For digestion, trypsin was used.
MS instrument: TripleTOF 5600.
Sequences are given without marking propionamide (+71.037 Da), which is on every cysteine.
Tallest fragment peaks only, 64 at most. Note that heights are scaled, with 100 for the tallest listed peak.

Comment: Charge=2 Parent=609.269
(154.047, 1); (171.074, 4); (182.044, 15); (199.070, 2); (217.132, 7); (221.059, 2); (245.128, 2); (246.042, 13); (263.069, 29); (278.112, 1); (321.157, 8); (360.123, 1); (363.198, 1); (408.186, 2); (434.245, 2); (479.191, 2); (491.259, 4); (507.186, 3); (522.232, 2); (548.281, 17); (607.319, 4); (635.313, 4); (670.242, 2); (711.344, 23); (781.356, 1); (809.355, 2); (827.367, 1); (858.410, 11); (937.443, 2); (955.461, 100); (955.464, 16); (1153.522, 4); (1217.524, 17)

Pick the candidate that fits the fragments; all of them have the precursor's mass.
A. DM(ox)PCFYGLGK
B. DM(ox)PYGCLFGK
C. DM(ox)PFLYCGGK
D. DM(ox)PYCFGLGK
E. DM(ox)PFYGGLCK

Candidate E: DM(ox)PFYGGLCK.

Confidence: very strong, 99%
Matched peaks: 263.069 is b2, 711.344 is y6, 1217.524 is parent, 548.281 is y5, 955.464 is y8, 858.410 is y7, 321.157 is y2, 635.313 is int(PFYGGL), 491.259 is y4, 507.186 is b4, 408.186 is int(PFY), 670.242 is b5, 199.070 is b2-CH4SO, 522.232 is int(PFYGG), 479.191 is a4, 434.245 is y3, 278.112 is int(YGG), 360.123 is b3